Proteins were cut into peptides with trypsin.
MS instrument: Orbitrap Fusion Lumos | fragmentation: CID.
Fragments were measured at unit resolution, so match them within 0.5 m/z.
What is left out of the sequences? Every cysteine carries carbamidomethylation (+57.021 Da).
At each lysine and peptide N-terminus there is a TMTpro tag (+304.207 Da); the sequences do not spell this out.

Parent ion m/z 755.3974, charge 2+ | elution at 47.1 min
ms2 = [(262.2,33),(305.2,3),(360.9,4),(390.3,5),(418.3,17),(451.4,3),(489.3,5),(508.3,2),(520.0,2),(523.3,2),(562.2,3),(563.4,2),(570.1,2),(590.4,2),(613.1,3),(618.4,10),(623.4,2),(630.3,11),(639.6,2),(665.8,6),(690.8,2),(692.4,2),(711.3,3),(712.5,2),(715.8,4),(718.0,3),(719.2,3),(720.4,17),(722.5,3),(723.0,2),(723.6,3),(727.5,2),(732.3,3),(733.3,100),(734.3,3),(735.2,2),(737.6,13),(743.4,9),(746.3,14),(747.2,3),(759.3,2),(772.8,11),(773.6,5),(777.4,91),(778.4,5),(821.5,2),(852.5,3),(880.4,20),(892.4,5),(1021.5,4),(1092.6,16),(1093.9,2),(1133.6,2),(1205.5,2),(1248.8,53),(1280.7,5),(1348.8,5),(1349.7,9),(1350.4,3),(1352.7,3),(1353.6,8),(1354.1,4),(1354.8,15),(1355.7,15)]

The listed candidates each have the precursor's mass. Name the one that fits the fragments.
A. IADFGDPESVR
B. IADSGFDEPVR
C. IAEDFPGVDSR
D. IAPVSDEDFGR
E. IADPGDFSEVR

C fits best. b and y ions that find a matching peak: 6 for A, 4 for B, 13 for C, 6 for D and 4 for E.

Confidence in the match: secure, 99%
What each peak is: b4 733.3, y7 777.4, b9 1248.8, y2 262.2, b5 880.4, b1 418.3, y10 1092.6, parent-18^2+ 746.3, y6 630.3, b3 618.4, y8 892.4, b2 489.3, y7 13C 778.4, a1 390.3, y9 1021.5, b4 13C 734.3, a5 852.5, b8 1133.6, y7-18 759.3, a3 590.4